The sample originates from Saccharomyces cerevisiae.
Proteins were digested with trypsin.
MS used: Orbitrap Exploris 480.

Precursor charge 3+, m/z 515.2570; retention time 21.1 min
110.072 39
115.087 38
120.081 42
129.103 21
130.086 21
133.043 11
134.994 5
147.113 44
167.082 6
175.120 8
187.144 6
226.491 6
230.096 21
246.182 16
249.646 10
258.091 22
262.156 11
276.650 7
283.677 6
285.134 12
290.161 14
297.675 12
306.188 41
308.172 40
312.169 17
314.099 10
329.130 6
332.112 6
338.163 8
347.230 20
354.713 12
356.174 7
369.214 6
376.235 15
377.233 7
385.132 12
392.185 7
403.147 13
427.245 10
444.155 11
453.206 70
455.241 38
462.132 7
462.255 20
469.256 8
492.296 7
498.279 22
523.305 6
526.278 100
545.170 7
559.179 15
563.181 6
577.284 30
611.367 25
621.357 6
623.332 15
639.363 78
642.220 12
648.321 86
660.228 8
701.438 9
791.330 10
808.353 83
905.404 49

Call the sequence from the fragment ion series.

The uncharged mass of the precursor at m/z 515.2570 (3+) is 1542.749 Da.

Stepping through the y ions from the C-terminus, beginning from water plus a proton (19.018):
y1 147.113: +128.095 = K
y2 246.182: +99.069 = V
y3 347.230: +101.048 = T
y4 462.255: +115.025 = D
y5 577.284: +115.029 = D
y6 648.321: +71.037 = A
y7 808.353: +160.032 = C(+57.02)
y8 905.404: +97.051 = P
The gap from the last y ion to the whole peptide (MH+) is 638.35, which corresponds to a stretch of undetermined residues

From a start of one proton (1.007), the b ions read from the N-terminal end:
b(n) 308.172: +307.165 = a stretch of undetermined residues
b(n) 455.241: +147.069 = F
b(n) 526.278: +71.037 = A
b(n) 639.363: +113.085 = L/I

That gives (307.165 Da)FALPC[Carbamidomethyl]ADDTVK; these steps do not settle the rest. Read L as L or I.

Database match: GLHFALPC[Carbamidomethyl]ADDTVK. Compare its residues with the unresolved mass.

GLH accounts for the 307.165 gap (calc. 307.164).
Whole peptide: calculated 1542.750 Da, measured 1542.749.

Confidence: 99%
Ions assigned: immonium H 110.072; immonium F 120.081; y1-H2O 129.103; y1-NH3 130.086; immonium C(cam) 133.043; y1 147.113; internal-PC[Carbamidomethyl]-CO 230.096; y2 246.182; internal-PC[Carbamidomethyl] 258.091; internal-HF 285.134; b3-H2O 290.161; b3 308.172; internal-DDT-H2O 314.099; internal-PC[Carbamidomethyl]A 329.130; internal-DDT 332.112; y3 347.230; internal-HFA 356.174; internal-ADDT 403.147; a4 427.245; internal-PC[Carbamidomethyl]AD 444.155; y8²⁺ 453.206; b4 455.241; internal-C[Carbamidomethyl]ADD 462.132; y4 462.255; internal-LHFA 469.256; b5 526.278; internal-PC[Carbamidomethyl]ADD 559.179; y5 577.284; a6 611.367; b6-H2O 621.357; b6 639.363; y6 648.321; internal-PC[Carbamidomethyl]ADDT 660.228; y7-NH3 791.330; y7 808.353; y8 905.404